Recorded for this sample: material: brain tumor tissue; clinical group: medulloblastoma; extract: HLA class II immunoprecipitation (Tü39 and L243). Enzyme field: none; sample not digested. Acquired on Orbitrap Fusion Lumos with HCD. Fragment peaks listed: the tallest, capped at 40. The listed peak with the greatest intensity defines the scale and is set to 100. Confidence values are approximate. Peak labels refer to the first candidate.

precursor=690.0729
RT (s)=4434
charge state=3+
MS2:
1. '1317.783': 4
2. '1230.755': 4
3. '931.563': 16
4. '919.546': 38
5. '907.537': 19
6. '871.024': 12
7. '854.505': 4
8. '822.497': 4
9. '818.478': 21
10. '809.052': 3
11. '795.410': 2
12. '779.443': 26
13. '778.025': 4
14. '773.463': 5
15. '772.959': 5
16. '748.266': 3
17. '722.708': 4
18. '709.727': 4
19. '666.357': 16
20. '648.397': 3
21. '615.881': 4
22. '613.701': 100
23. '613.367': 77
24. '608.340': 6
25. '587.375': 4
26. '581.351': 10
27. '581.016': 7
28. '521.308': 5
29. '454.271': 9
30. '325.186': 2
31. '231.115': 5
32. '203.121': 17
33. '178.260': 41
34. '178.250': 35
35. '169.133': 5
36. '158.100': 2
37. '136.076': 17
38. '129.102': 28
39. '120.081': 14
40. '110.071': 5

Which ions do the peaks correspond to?
666.357: y6; 779.443: y7 +L; 907.537: y8 +K; 454.271: y8++; 1230.755: y11 +PLI; 615.881: y11++; 1317.783: y12 +S; 772.959: y14++ +QV; 822.497: y15++ +V; 871.024: y16++ +P; 581.016: y16+++; 919.546: y17++ +P; 613.367: y17+++; 231.115: b2 +MV; 203.121: a2; 325.186: PVQ internal; 521.308: PPVQV internal; 608.340: PPVQVS internal; 136.076: immonium Y; 581.351: y16+++ M+1; 613.701: y17+++ M+1; 773.463: y14++ M+1

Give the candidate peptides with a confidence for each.
MVPPVQVSPLIKLGRYSAL (prob. 0.99)